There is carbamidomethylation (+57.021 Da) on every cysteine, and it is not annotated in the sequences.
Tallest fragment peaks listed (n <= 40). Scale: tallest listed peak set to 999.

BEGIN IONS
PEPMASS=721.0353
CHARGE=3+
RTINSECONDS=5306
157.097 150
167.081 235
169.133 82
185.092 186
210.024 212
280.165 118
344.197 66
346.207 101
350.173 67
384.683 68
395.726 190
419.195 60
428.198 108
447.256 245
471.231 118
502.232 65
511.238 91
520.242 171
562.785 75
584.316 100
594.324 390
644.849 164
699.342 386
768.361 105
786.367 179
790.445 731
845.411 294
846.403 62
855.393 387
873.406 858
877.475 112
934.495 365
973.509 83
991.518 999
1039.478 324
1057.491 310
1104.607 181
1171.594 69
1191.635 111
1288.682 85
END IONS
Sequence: AGRGEIDSSPSLGGSPVFTQAK - very high, 99%
Mods: none; Formula: C92H149N27O33; Calculated mass: 2160.0811 Da; Mass error: +1.4 ppm; Cleavages seen: 14 of 21; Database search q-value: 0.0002; Neutral mass: 2160.084 Da; Residues whose order the peaks leave open: A1-E5, P16-V17, Q20-K22
Fragment annotation:
157.097	internal SP-CO
167.081	internal SP-H2O
185.092	internal SP
344.197	internal PVF
346.207	y3+
350.173	b7++
384.683	b8-H2O++
395.726	y7++
428.198	b9-H2O++
447.256	y4+
471.231	b5+
520.242	b11-H2O++
584.316	b6+
594.324	y5+
644.849	y13++
699.342	b7+
768.361	b8-H2O+
786.367	b8+
790.445	y7+
845.411	a9+
855.393	b9-H2O+
873.406	b9+
877.475	y8+
934.495	y9+
973.509	y10-H2O+
991.518	y10+
1039.478	b11-H2O+
1057.491	b11+
1104.607	y11+
1191.635	y12+
1288.682	y13+

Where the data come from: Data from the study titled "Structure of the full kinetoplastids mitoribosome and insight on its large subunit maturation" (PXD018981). The study covers Leishmania tarentolae and Trypanosoma cruzi cruzi. The proteins were cleaved with trypsin. The data come from Q Exactive.